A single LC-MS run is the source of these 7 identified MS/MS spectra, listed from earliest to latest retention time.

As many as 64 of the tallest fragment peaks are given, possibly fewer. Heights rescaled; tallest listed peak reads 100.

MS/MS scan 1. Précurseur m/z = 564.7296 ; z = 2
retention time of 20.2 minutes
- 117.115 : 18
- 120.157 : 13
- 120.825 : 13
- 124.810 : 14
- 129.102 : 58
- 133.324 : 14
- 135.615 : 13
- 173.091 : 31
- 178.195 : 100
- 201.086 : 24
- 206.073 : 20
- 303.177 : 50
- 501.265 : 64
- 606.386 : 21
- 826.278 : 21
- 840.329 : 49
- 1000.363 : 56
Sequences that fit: {"KC(cam)FDC(cam)DQR": 0.90}
Error: -3.7 ppm | Backbone bonds with an ion: 3 of 7 | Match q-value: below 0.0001 | Stretches of unproven order: F3-D6, Q7-R8
Interpreted peaks:
- 117.115 : 18 "?"
- 120.157 : 13 "?"
- 120.825 : 13 "?"
- 124.810 : 14 "?"
- 129.102 : 58 "?"
- 133.324 : 14 "?"
- 135.615 : 13 "?"
- 173.091 : 31 "?"
- 178.195 : 100 "?"
- 201.086 : 24 "?"
- 206.073 : 20 "?"
- 303.177 : 50 "y2"
- 501.265 : 64 "?"
- 606.386 : 21 "?"
- 826.278 : 21 "b6"
- 840.329 : 49 "y6"
- 1000.363 : 56 "y7"

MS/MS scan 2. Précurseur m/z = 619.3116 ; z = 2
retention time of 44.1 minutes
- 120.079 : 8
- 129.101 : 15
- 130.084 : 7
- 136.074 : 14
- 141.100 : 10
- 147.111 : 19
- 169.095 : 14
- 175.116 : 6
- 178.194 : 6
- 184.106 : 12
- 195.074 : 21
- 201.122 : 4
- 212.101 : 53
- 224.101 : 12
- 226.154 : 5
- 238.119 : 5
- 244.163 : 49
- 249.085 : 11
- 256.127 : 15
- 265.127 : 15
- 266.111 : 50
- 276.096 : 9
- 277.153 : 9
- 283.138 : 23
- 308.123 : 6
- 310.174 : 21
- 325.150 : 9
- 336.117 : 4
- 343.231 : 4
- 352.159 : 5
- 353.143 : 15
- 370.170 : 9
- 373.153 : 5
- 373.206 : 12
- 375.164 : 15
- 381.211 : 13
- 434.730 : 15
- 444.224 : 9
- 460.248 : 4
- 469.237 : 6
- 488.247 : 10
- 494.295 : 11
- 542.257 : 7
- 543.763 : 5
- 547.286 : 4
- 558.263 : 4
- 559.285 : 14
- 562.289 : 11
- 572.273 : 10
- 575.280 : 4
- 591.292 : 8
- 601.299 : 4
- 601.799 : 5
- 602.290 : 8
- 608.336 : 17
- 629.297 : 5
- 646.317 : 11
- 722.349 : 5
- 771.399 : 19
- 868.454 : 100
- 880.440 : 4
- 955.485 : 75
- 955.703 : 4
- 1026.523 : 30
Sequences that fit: {"NPASPYNLAYK": 0.99}
Error: -4.2 ppm | Backbone bonds with an ion: 10 of 10 | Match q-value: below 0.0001 | Stretches of unproven order: none
Interpreted peaks:
- 120.079 : 8 "?"
- 129.101 : 15 "y1-H2O"
- 130.084 : 7 "y1-NH3"
- 136.074 : 14 "Y immonium"
- 141.100 : 10 "int. PA-CO"
- 147.111 : 19 "y1"
- 169.095 : 14 "int. PA"
- 175.116 : 6 "?"
- 178.194 : 6 "?"
- 184.106 : 12 "a2"
- 195.074 : 21 "b2-NH3"
- 201.122 : 4 "?"
- 212.101 : 53 "b2"
- 224.101 : 12 "?"
- 226.154 : 5 "?"
- 238.119 : 5 "int. PAS-H2O"
- 244.163 : 49 "?"
- 249.085 : 11 "?"
- 256.127 : 15 "int. PAS"
- 265.127 : 15 "b3-H2O"
- 266.111 : 50 "b3-NH3"
- 276.096 : 9 "?"
- 277.153 : 9 "?"
- 283.138 : 23 "b3"
- 308.123 : 6 "?"
- 310.174 : 21 "y2"
- 325.150 : 9 "?"
- 336.117 : 4 "?"
- 343.231 : 4 "?"
- 352.159 : 5 "b4-H2O"
- 353.143 : 15 "b4-NH3"
- 370.170 : 9 "b4"
- 373.153 : 5 "?"
- 373.206 : 12 "?"
- 375.164 : 15 "int. PYN"
- 381.211 : 13 "y3"
- 434.730 : 15 "y7++"
- 444.224 : 9 "?"
- 460.248 : 4 "?"
- 469.237 : 6 "y8-H2O++"
- 488.247 : 10 "int. PYNL"
- 494.295 : 11 "y4"
- 542.257 : 7 "?"
- 543.763 : 5 "?"
- 547.286 : 4 "?"
- 558.263 : 4 "?"
- 559.285 : 14 "int. PYNLA"
- 562.289 : 11 "y10++"
- 572.273 : 10 "?"
- 575.280 : 4 "?"
- 591.292 : 8 "?"
- 601.299 : 4 "?"
- 601.799 : 5 "?"
- 602.290 : 8 "?"
- 608.336 : 17 "y5"
- 629.297 : 5 "?"
- 646.317 : 11 "?"
- 722.349 : 5 "int. PYNLAY"
- 771.399 : 19 "y6"
- 868.454 : 100 "y7"
- 880.440 : 4 "?"
- 955.485 : 75 "y8"
- 955.703 : 4 "?"
- 1026.523 : 30 "y9"

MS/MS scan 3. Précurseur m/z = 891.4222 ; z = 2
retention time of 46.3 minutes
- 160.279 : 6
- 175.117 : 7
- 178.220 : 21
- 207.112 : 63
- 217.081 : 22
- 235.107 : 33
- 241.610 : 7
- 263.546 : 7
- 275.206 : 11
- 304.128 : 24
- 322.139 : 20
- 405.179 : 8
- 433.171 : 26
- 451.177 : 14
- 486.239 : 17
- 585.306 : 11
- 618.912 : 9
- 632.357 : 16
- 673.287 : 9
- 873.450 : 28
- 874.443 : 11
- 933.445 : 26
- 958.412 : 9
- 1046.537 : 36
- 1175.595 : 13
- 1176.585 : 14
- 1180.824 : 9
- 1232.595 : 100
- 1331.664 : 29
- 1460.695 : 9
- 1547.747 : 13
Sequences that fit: {"SFSEVGEIDADEEVKK": 0.99}
Error: -3.8 ppm | Backbone bonds with an ion: 9 of 15 | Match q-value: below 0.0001 | Stretches of unproven order: S1-F2, D9-D11, E12-V14
Interpreted peaks:
- 160.279 : 6 "?"
- 175.117 : 7 "?"
- 178.220 : 21 "?"
- 207.112 : 63 "a2"
- 217.081 : 22 "int. SE"
- 235.107 : 33 "b2"
- 241.610 : 7 "?"
- 263.546 : 7 "?"
- 275.206 : 11 "y2"
- 304.128 : 24 "b3-H2O"
- 322.139 : 20 "b3"
- 405.179 : 8 "?"
- 433.171 : 26 "b4-H2O"
- 451.177 : 14 "b4"
- 486.239 : 17 "?"
- 585.306 : 11 "?"
- 618.912 : 9 "?"
- 632.357 : 16 "y5"
- 673.287 : 9 "?"
- 873.450 : 28 "?"
- 874.443 : 11 "?"
- 933.445 : 26 "y8"
- 958.412 : 9 "?"
- 1046.537 : 36 "y9"
- 1175.595 : 13 "y10"
- 1176.585 : 14 "?"
- 1180.824 : 9 "?"
- 1232.595 : 100 "y11"
- 1331.664 : 29 "y12"
- 1460.695 : 9 "y13"
- 1547.747 : 13 "y14"

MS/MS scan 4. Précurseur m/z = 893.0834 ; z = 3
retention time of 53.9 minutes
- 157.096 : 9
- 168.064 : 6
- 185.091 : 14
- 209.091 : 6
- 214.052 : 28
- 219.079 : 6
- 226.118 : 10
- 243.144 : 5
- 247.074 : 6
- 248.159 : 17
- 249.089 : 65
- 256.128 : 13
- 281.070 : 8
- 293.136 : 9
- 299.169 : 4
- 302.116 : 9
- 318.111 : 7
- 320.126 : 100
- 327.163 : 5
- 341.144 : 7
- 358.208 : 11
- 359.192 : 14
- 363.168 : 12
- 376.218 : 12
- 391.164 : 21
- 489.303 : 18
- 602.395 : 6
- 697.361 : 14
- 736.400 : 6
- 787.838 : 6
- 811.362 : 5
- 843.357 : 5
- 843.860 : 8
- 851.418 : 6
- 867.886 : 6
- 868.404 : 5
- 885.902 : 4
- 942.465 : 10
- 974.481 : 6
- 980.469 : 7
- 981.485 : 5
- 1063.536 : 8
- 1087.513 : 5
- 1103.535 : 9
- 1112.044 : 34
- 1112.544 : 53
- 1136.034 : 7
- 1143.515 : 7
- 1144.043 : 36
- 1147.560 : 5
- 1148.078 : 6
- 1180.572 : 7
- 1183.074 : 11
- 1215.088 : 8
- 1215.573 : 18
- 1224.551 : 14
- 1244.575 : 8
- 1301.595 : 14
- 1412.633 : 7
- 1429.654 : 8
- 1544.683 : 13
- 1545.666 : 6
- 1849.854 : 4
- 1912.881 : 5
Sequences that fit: {"TM(ox)AAPQDSLRPGEEDEGM(ox)QLLQTK": 0.90}
Error: -3.3 ppm | Backbone bonds with an ion: 9 of 23 | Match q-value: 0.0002 | Stretches of unproven order: T1-M2, P5-R10, P11-D15, E16-Q19, T23-K24
Interpreted peaks:
- 157.096 : 9 "?"
- 168.064 : 6 "?"
- 185.091 : 14 "b2-CH4SO"
- 209.091 : 6 "?"
- 214.052 : 28 "?"
- 219.079 : 6 "int. M(ox)A"
- 226.118 : 10 "int. PQ"
- 243.144 : 5 "?"
- 247.074 : 6 "?"
- 248.159 : 17 "y2"
- 249.089 : 65 "b2"
- 256.128 : 13 "b3-CH4SO"
- 281.070 : 8 "?"
- 293.136 : 9 "?"
- 299.169 : 4 "?"
- 302.116 : 9 "b3-H2O"
- 318.111 : 7 "?"
- 320.126 : 100 "b3"
- 327.163 : 5 "b4-CH4SO"
- 341.144 : 7 "int. PQD"
- 358.208 : 11 "y3-H2O"
- 359.192 : 14 "y3-NH3"
- 363.168 : 12 "a4"
- 376.218 : 12 "y3"
- 391.164 : 21 "b4"
- 489.303 : 18 "y4"
- 602.395 : 6 "y5"
- 697.361 : 14 "int. PQDSLR"
- 736.400 : 6 "?"
- 787.838 : 6 "?"
- 811.362 : 5 "?"
- 843.357 : 5 "?"
- 843.860 : 8 "?"
- 851.418 : 6 "?"
- 867.886 : 6 "?"
- 868.404 : 5 "?"
- 885.902 : 4 "?"
- 942.465 : 10 "?"
- 974.481 : 6 "?"
- 980.469 : 7 "?"
- 981.485 : 5 "?"
- 1063.536 : 8 "y9"
- 1087.513 : 5 "b10"
- 1103.535 : 9 "?"
- 1112.044 : 34 "y20-CH4SO++"
- 1112.544 : 53 "y20-CH4SO++ isotope"
- 1136.034 : 7 "?"
- 1143.515 : 7 "?"
- 1144.043 : 36 "y20++"
- 1147.560 : 5 "?"
- 1148.078 : 6 "?"
- 1180.572 : 7 "?"
- 1183.074 : 11 "y22-CH4SO++"
- 1215.088 : 8 "y22++"
- 1215.573 : 18 "?"
- 1224.551 : 14 "b12-NH3"
- 1244.575 : 8 "?"
- 1301.595 : 14 "?"
- 1412.633 : 7 "?"
- 1429.654 : 8 "?"
- 1544.683 : 13 "?"
- 1545.666 : 6 "?"
- 1849.854 : 4 "?"
- 1912.881 : 5 "?"
Another precursor seems to contribute: NKDQGTYEDYVEGLR [z=2] - b2 = 243.144 | y6 = 736.400 | y7 = 851.418 | y8 = 980.469 | y10 = 1244.575 | y11 = 1301.595 | y12 = 1429.654 | y13 = 1544.683

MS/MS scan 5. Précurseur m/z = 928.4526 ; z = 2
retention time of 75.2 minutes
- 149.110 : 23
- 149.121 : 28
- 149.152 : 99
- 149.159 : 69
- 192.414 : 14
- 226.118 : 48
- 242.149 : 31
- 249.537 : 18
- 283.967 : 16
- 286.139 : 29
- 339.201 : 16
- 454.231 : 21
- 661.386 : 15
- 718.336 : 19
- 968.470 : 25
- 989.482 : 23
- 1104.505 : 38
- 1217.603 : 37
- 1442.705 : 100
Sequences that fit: {"GDIQPQLDSALQDVNDK": 0.90}
Error: -2.8 ppm | Backbone bonds with an ion: 6 of 16 | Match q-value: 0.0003 | Stretches of unproven order: G1-I3, P5-Q6, S9-L11, Q12-K17
Interpreted peaks:
- 149.110 : 23 "?"
- 149.121 : 28 "?"
- 149.152 : 99 "?"
- 149.159 : 69 "?"
- 192.414 : 14 "?"
- 226.118 : 48 "?"
- 242.149 : 31 "?"
- 249.537 : 18 "?"
- 283.967 : 16 "?"
- 286.139 : 29 "b3"
- 339.201 : 16 "int. IQP"
- 454.231 : 21 "int. DIQP"
- 661.386 : 15 "?"
- 718.336 : 19 "y6"
- 968.470 : 25 "?"
- 989.482 : 23 "y9"
- 1104.505 : 38 "y10"
- 1217.603 : 37 "y11"
- 1442.705 : 100 "y13"

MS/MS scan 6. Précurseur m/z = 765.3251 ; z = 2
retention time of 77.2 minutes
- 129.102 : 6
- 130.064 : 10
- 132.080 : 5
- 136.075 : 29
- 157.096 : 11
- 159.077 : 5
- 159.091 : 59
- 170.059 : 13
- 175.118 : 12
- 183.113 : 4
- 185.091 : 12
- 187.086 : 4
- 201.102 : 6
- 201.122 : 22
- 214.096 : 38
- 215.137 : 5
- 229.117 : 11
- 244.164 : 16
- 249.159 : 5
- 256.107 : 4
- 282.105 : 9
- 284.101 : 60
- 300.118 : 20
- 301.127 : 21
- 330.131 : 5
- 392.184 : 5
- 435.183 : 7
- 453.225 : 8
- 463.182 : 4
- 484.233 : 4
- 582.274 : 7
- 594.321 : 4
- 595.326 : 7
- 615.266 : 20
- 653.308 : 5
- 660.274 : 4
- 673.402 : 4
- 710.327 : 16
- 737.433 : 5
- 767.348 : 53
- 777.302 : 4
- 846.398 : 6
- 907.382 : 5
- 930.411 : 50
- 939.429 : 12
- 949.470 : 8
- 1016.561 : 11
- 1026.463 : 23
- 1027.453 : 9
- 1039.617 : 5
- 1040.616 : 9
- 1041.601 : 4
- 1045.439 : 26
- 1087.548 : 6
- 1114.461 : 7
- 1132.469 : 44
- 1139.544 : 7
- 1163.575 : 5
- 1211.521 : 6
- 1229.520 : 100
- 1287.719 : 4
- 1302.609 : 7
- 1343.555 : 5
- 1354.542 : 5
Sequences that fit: {"WNPSDYGGAEFMR": 0.99}
Error: -3.2 ppm | Backbone bonds with an ion: 11 of 12 | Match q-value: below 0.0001 | Stretches of unproven order: F11-M12
Interpreted peaks:
- 129.102 : 6 "?"
- 130.064 : 10 "?"
- 132.080 : 5 "?"
- 136.075 : 29 "Y immonium"
- 157.096 : 11 "int. PS-CO"
- 159.077 : 5 "?"
- 159.091 : 59 "W immonium"
- 170.059 : 13 "?"
- 175.118 : 12 "y1"
- 183.113 : 4 "?"
- 185.091 : 12 "int. PS"
- 187.086 : 4 "?"
- 201.102 : 6 "?"
- 201.122 : 22 "?"
- 214.096 : 38 "?"
- 215.137 : 5 "?"
- 229.117 : 11 "?"
- 244.164 : 16 "?"
- 249.159 : 5 "?"
- 256.107 : 4 "?"
- 282.105 : 9 "int. PSD-H2O"
- 284.101 : 60 "b2-NH3"
- 300.118 : 20 "int. PSD"
- 301.127 : 21 "b2"
- 330.131 : 5 "?"
- 392.184 : 5 "?"
- 435.183 : 7 "?"
- 453.225 : 8 "y3"
- 463.182 : 4 "int. PSDY"
- 484.233 : 4 "?"
- 582.274 : 7 "y4"
- 594.321 : 4 "?"
- 595.326 : 7 "?"
- 615.266 : 20 "y11++"
- 653.308 : 5 "y5"
- 660.274 : 4 "?"
- 673.402 : 4 "?"
- 710.327 : 16 "y6"
- 737.433 : 5 "?"
- 767.348 : 53 "y7"
- 777.302 : 4 "?"
- 846.398 : 6 "?"
- 907.382 : 5 "?"
- 930.411 : 50 "y8"
- 939.429 : 12 "?"
- 949.470 : 8 "?"
- 1016.561 : 11 "?"
- 1026.463 : 23 "?"
- 1027.453 : 9 "?"
- 1039.617 : 5 "?"
- 1040.616 : 9 "?"
- 1041.601 : 4 "?"
- 1045.439 : 26 "y9"
- 1087.548 : 6 "?"
- 1114.461 : 7 "y10-H2O"
- 1132.469 : 44 "y10"
- 1139.544 : 7 "?"
- 1163.575 : 5 "?"
- 1211.521 : 6 "y11-H2O"
- 1229.520 : 100 "y11"
- 1287.719 : 4 "?"
- 1302.609 : 7 "?"
- 1343.555 : 5 "y12"
- 1354.542 : 5 "?"
Another precursor seems to contribute: EVYLSGSFNNWSK [z=2] - b2 = 229.117 | y8 = 939.429 | y9 = 1026.463 | y10 = 1139.544 | y11 = 1302.609

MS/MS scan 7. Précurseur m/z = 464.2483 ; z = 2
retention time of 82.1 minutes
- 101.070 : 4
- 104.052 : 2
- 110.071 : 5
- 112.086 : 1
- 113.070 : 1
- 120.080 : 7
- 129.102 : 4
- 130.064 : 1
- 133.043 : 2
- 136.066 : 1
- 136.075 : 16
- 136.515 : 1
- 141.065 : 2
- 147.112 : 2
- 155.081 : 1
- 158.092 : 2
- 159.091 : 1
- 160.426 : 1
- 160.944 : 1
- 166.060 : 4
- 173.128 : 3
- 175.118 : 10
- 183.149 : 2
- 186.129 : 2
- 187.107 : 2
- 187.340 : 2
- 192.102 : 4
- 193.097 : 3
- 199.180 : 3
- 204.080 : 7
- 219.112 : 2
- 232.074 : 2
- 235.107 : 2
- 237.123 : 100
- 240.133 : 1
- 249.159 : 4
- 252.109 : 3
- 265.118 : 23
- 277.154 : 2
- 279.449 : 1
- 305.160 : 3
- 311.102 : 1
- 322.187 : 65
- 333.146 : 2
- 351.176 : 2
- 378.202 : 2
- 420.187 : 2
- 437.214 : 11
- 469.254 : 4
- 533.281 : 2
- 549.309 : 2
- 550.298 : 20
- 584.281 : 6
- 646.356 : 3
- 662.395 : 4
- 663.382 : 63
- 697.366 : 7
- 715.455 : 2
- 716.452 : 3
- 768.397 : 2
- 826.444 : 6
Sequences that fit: {"TYLLDFR": 0.99}
Error: -4.4 ppm | Backbone bonds with an ion: 6 of 6 | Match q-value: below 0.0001 | Stretches of unproven order: none
Interpreted peaks:
- 101.070 : 4 "?"
- 104.052 : 2 "?"
- 110.071 : 5 "?"
- 112.086 : 1 "R-NH3 immonium"
- 113.070 : 1 "?"
- 120.080 : 7 "F immonium"
- 129.102 : 4 "?"
- 130.064 : 1 "?"
- 133.043 : 2 "?"
- 136.066 : 1 "?"
- 136.075 : 16 "Y immonium"
- 136.515 : 1 "?"
- 141.065 : 2 "?"
- 147.112 : 2 "?"
- 155.081 : 1 "?"
- 158.092 : 2 "y1-NH3"
- 159.091 : 1 "?"
- 160.426 : 1 "?"
- 160.944 : 1 "?"
- 166.060 : 4 "?"
- 173.128 : 3 "?"
- 175.118 : 10 "y1"
- 183.149 : 2 "?"
- 186.129 : 2 "?"
- 187.107 : 2 "?"
- 187.340 : 2 "?"
- 192.102 : 4 "?"
- 193.097 : 3 "?"
- 199.180 : 3 "?"
- 204.080 : 7 "?"
- 219.112 : 2 "?"
- 232.074 : 2 "?"
- 235.107 : 2 "?"
- 237.123 : 100 "a2"
- 240.133 : 1 "?"
- 249.159 : 4 "int. YL-CO"
- 252.109 : 3 "?"
- 265.118 : 23 "b2"
- 277.154 : 2 "int. YL"
- 279.449 : 1 "?"
- 305.160 : 3 "y2-NH3"
- 311.102 : 1 "?"
- 322.187 : 65 "y2"
- 333.146 : 2 "?"
- 351.176 : 2 "?"
- 378.202 : 2 "b3"
- 420.187 : 2 "y3-NH3"
- 437.214 : 11 "y3"
- 469.254 : 4 "?"
- 533.281 : 2 "?"
- 549.309 : 2 "?"
- 550.298 : 20 "y4"
- 584.281 : 6 "?"
- 646.356 : 3 "y5-NH3"
- 662.395 : 4 "?"
- 663.382 : 63 "y5"
- 697.366 : 7 "?"
- 715.455 : 2 "?"
- 716.452 : 3 "?"
- 768.397 : 2 "?"
- 826.444 : 6 "y6"

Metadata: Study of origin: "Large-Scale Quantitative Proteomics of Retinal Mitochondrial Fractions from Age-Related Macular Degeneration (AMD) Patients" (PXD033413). Derived from Homo sapiens. Experimental condition: material: retinal pigment epithelium, organelle-enriched fraction; clinical group: early AMD (Minnesota Grading System stage 2). Digestion was done with trypsin. Instrument of acquisition: Orbitrap Fusion Lumos.